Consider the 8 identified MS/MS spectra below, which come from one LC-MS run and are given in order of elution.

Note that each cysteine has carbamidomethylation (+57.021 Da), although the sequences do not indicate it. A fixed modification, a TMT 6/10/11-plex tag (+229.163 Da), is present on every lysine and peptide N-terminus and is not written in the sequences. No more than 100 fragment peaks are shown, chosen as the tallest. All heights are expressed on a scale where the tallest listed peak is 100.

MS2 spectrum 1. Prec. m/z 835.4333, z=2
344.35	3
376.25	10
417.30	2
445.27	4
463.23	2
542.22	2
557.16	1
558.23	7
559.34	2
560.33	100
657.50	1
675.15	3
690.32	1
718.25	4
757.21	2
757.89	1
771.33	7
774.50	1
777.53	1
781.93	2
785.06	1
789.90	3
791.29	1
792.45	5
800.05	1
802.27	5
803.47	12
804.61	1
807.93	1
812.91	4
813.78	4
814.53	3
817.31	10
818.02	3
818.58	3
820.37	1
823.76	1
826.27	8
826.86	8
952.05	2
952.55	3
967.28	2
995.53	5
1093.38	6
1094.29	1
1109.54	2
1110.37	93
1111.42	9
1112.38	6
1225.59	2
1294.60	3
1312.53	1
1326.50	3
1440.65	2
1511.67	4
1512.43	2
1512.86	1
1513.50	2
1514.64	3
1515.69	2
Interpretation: NTLCNYDPSK
Assignment confidence: high, 99%
Modifications: only the fixed ones
Error: -1.6 ppm
Intensity explained: 68%
Protein match: Neurexophilin-1 (Nxph1, Q61200)
Order not fixed by the main ion series: T2-L3, N5-Y6
Peaks accounted for:
mz,ion
344.35,b(1)
376.25,y(1)
463.23,y(2)
542.22,y(3)-18
558.23,b(3)
559.34,b(3)+i
560.33,y(3)
675.15,y(4)
718.25,b(4)
826.27,parent-18^2
952.55,y(6)
995.53,b(6)
1093.38,b(7)-17
1110.37,b(7)
1111.42,b(7)+i
1294.60,b(9)
1326.50,y(9)

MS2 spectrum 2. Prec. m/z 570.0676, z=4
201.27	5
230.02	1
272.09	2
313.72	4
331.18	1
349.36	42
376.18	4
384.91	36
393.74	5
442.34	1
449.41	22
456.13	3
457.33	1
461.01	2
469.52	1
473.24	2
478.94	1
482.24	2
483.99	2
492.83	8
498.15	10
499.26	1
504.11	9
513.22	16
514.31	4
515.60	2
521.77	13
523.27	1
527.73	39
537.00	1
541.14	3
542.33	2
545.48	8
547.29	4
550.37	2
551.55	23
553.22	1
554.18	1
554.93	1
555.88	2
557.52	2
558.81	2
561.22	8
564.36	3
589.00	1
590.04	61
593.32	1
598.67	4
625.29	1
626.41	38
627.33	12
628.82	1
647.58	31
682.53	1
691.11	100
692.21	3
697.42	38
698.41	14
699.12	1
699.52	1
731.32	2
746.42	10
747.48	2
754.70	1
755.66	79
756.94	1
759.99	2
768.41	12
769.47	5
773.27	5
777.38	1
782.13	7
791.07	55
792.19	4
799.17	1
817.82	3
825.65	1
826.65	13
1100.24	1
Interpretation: VLALAAESDPNVRTEGHLR
Assignment confidence: high, 99%
Modifications: only the fixed ones
Error: -1.2 ppm
Intensity explained: 83%
Order not fixed by the main ion series: V1-A3, P10-E15, G16-R19
Peaks accounted for:
mz,ion
349.36,b(5)^2
384.91,b(6)^2
393.74,y(10)^3
449.41,b(7)^2
461.01,y(12)^3
482.24,y(4)
504.11,y(13)^3
513.22,b(3)
514.31,b(3)+i
521.77,y(14)-18^3
527.73,y(14)^3
551.55,y(15)^3
590.04,y(10)^2
626.41,b(4)
627.33,b(4)+i
647.58,y(11)^2
691.11,y(12)^2
697.42,b(5)
698.41,b(5)+i
746.42,y(13)-18^2
755.66,y(13)^2
768.41,b(6)
769.47,b(6)+i
791.07,y(14)^2
826.65,y(15)^2

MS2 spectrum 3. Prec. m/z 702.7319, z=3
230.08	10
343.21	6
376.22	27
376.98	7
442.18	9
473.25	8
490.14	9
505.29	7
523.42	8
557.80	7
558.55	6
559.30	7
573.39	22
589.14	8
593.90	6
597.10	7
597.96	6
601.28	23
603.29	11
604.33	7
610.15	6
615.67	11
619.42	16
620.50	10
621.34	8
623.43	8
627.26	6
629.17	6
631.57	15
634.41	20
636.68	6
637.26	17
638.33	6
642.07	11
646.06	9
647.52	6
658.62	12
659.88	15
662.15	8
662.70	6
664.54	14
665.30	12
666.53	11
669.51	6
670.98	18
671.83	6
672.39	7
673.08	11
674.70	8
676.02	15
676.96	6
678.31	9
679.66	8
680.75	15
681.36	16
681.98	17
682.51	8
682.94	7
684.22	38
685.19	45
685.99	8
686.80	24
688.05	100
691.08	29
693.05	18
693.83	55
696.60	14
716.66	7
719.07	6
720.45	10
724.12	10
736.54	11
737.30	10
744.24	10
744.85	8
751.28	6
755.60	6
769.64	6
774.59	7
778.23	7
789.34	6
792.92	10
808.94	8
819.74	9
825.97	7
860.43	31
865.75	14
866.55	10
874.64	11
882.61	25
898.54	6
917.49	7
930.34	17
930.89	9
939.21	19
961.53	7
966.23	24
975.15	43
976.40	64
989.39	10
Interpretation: LFELTGVRTPEEEK
Assignment confidence: high, 99%
Modifications: only the fixed ones
Error: -1.7 ppm
Intensity explained: 22%
Protein match: VIP36-like protein (Lman2l, P59481)
Order not fixed by the main ion series: T5-V7
Peaks accounted for:
mz,ion
343.21,b(1)
376.22,y(1)
505.29,y(2)
559.30,y(7)^2
573.39,b(8)^2
601.28,b(3)-18
619.42,b(3)
634.41,y(3)
672.39,b(10)^2
688.05,y(10)^2
808.94,y(12)^2
860.43,y(5)
882.61,y(13)^2
961.53,y(6)

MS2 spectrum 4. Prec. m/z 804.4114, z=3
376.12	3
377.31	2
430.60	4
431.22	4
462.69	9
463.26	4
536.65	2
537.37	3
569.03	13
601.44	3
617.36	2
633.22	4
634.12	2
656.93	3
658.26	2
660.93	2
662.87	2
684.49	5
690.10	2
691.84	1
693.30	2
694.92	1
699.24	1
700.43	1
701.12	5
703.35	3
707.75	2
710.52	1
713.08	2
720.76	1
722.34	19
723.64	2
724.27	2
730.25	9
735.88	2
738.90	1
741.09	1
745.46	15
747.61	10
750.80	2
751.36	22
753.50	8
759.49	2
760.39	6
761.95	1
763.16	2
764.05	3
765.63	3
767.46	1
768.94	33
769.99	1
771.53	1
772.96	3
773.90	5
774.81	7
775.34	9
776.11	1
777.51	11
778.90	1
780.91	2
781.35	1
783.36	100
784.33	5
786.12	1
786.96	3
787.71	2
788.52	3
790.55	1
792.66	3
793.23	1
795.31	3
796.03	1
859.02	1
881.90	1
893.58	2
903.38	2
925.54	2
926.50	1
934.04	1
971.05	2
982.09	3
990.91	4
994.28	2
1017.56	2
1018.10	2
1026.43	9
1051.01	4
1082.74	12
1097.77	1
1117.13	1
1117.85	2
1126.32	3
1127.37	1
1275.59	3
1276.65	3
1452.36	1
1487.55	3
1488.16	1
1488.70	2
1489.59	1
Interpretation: FM(+15.99)ERDPDELRFNAIALSAA
Assignment confidence: high, 99%
Modifications: oxidation on M2
Error: -1.2 ppm
Intensity explained: 28%
Order not fixed by the main ion series: M2-D5, P6-D7, E8-L9, R10-F11, N12-A15
Peaks accounted for:
mz,ion
462.69,b(5)^2
569.03,b(7)^2
690.10,b(9)^2
722.34,b(16)^3
730.25,y(8)
751.36,b(17)^3
768.94,b(18)-18^3
1018.10,y(18)^2
1026.43,b(15)^2
1082.74,b(16)^2
1126.32,b(17)^2
1275.59,y(12)

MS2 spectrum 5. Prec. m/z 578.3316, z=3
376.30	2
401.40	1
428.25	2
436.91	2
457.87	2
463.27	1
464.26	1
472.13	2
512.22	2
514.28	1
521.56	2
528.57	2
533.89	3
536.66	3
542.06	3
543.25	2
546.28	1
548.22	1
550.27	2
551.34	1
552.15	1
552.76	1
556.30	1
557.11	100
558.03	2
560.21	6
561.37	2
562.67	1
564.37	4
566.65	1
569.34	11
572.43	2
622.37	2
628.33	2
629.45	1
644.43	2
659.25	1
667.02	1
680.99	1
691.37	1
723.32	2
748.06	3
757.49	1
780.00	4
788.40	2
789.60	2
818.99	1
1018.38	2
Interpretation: IEM(+15.99)LEREVSLLR
Assignment confidence: fairly high, 90%
Modifications: oxidation on M3
Error: -1.5 ppm
Intensity explained: 10%
Protein match: Tenascin-R (Tnr, Q8BYI9)
Order not fixed by the main ion series: I1-L10
Peaks accounted for:
mz,ion
569.34,y(5)-18
572.43,parent-18^3
723.32,b(10)^2
780.00,b(11)^2

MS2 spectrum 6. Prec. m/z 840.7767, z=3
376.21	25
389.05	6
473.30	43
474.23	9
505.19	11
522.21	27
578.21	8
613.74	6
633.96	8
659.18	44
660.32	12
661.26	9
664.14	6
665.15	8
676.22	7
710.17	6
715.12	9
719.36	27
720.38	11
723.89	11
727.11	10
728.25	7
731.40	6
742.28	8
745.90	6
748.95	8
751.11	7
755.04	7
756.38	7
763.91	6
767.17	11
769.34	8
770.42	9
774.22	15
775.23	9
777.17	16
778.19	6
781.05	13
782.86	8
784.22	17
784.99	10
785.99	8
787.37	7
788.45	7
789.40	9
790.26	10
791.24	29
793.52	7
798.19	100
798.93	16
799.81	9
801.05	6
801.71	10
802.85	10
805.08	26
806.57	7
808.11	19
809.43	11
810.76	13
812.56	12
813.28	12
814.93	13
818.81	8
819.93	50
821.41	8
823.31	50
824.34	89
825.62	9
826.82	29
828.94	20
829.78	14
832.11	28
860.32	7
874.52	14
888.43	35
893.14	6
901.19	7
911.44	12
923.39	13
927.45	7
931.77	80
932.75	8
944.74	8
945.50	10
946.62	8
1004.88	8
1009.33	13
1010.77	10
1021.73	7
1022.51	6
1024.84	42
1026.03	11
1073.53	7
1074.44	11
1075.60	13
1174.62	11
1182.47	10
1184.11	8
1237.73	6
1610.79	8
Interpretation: ALYAAILEYEQDHDWPK
Assignment confidence: high, 99%
Modifications: only the fixed ones
Error: -0.8 ppm
Intensity explained: 26%
Protein match: VPS9 domain-containing protein 1 (Vps9d1, Q8C190)
Order not fixed by the main ion series: A1-A5, E10-D12
Peaks accounted for:
mz,ion
376.21,y(1)
473.30,y(2)
474.23,y(2)+i
659.18,y(3)
660.32,y(3)+i
719.36,b(5)
720.38,b(5)+i
723.89,y(9)^2
756.38,y(4)-18
774.22,y(4)
775.23,y(4)+i
901.19,y(12)^2
911.44,y(5)
927.45,b(7)-18
931.77,b(14)^2
945.50,b(7)
1009.33,y(6)-17
1024.84,b(15)^2
1074.44,b(8)
1237.73,b(9)

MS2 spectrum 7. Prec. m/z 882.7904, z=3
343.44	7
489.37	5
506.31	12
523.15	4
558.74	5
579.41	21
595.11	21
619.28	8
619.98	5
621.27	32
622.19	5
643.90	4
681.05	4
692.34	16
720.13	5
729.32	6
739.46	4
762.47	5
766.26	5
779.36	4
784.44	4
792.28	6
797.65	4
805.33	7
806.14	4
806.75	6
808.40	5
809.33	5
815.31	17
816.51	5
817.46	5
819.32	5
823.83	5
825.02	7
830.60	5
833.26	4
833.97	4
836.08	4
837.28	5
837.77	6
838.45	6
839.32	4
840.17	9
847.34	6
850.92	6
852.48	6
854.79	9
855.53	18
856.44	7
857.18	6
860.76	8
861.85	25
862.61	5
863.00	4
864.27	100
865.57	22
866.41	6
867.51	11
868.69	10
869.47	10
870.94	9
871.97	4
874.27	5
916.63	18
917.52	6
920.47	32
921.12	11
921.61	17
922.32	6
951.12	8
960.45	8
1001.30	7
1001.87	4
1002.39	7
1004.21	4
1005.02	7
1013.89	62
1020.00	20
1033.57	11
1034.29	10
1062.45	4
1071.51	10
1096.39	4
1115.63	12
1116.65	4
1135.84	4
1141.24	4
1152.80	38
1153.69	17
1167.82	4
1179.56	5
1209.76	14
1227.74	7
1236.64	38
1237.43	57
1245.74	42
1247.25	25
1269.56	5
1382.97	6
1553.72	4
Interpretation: IYDALDITLIERGESFYQDR
Assignment confidence: high, 99%
Modifications: only the fixed ones
Error: -1.7 ppm
Intensity explained: 41%
Protein match: Arginine--tRNA ligase, cytoplasmic (Rars1, Q9D0I9)
Order not fixed by the main ion series: T8-I10, G13-E14, F16-D19
Peaks accounted for:
mz,ion
506.31,b(2)
579.41,y(9)^2
621.27,b(3)
622.19,b(3)+i
643.90,y(10)^2
692.34,b(4)
805.33,b(5)
806.14,b(5)+i
815.31,y(6)
816.51,y(6)+i
864.27,y(14)^2
916.63,b(14)^2
920.47,b(6)
951.12,b(15)-18^2
960.45,b(15)^2
1001.30,y(8)
1013.89,y(17)^2
1033.57,b(7)
1071.51,y(18)^2
1152.80,y(19)^2
1236.64,b(19)^2
1269.56,y(10)-17

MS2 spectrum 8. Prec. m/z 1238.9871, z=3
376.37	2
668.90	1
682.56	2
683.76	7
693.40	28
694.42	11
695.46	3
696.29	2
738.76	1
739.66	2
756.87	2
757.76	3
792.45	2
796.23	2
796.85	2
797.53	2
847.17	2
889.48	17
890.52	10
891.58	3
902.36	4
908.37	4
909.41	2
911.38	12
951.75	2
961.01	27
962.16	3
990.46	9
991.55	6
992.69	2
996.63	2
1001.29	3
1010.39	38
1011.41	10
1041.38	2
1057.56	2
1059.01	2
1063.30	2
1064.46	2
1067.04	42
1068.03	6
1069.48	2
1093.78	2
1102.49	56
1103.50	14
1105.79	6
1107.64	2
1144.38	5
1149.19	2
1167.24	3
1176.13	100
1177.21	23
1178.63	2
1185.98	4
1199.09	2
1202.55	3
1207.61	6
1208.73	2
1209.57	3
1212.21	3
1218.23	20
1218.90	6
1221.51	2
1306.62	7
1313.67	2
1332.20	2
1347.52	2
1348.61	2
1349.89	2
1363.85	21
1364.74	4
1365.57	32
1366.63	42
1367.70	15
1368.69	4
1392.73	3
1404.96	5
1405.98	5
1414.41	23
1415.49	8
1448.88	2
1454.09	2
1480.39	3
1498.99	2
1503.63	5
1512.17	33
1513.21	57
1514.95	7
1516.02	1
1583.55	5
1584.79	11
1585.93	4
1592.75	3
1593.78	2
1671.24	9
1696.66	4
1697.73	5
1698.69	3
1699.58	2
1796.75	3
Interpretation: VEHTPDGVLWLDTQVVLAM(+15.99)PYDTPVPGYK
Assignment confidence: high, 99%
Modifications: oxidation on M19
Error: -0.7 ppm
Intensity explained: 40%
Protein match: Glycogen phosphorylase, brain form (Pygb, Q8CI94)
Order not fixed by the main ion series: V1-D6, G7-Q14, P20-D22, P24-V25, P26-Y28
Peaks accounted for:
mz,ion
376.37,y(1)
693.40,y(4)
694.42,y(4)+i
889.48,y(6)
890.52,y(6)+i
908.37,b(6)
909.41,b(6)+i
911.38,b(14)^2
990.46,y(7)
991.55,y(7)+i
1010.39,b(16)^2
1057.56,b(17)-18^2
1067.04,b(17)^2
1102.49,b(18)^2
1348.61,y(10)-17
1365.57,y(10)
1366.63,y(22)-18^2
1512.17,b(25)^2
1583.55,y(12)
1696.66,y(13)

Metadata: Organism of origin: Mus musculus. Recorded for this sample: strain: C57BL/6J background; material: hippocampus; time: postnatal day 20; extract: total proteome (phospho-enrichment flow-through), high-pH reversed-phase fraction; tmt mix: 5 control and 5 Ndr1/2 double knockout hippocampi; fraction: high-pH fraction 4. Proteins were cut into peptides with trypsin. Measured on Orbitrap Eclipse (CID). Fragments were measured at unit resolution, so match them within 0.5 m/z.